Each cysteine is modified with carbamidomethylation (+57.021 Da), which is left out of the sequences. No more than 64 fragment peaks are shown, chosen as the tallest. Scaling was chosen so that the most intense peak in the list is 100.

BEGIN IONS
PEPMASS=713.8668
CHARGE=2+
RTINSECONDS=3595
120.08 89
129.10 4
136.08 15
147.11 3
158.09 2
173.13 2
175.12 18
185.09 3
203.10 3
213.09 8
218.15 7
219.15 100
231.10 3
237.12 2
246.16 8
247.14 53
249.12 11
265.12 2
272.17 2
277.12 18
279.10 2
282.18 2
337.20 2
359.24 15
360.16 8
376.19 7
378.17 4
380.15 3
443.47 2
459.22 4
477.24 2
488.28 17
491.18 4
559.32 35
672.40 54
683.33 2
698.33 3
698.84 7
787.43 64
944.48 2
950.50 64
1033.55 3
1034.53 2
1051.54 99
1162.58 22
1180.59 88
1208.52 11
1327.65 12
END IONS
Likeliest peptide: VFETYDLAEIAR
P(correct): 99%
Elemental formula: C65H99N15O21 | Calculated monoisotopic mass: 1425.7140 Da | Intensity explained: 93% | From protein: Methionine synthase (metH, Q57FI9) | Measured neutral mass: 1425.719 Da
Fragment assignments:
m/z 120.08: immonium F
m/z 136.08: immonium Y
m/z 158.09: y1-NH3
m/z 175.12: y1
m/z 203.10: internal-ET-CO
m/z 213.09: internal-ET-H2O
m/z 219.15: a2
m/z 231.10: internal-ET
m/z 237.12: internal-TY-CO
m/z 246.16: y2
m/z 247.14: b2
m/z 249.12: internal-FE-CO
m/z 265.12: internal-TY
m/z 277.12: internal-FE
m/z 279.10: internal-YD
m/z 359.24: y3
m/z 360.16: internal-FET-H2O
m/z 376.19: b3
m/z 378.17: internal-FET
m/z 380.15: internal-TYD
m/z 459.22: b4-H2O
m/z 477.24: b4
m/z 488.28: y4
m/z 559.32: y5
m/z 672.40: y6
m/z 787.43: y7
m/z 950.50: y8
m/z 1051.54: y9
m/z 1162.58: y10-H2O
m/z 1180.59: y10
m/z 1327.65: y11

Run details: Sampled organism(s): Brucella abortus. Experimental condition: strain: 104-M; material: cells. Digestion: trypsin. Analysis was carried out on Q Exactive.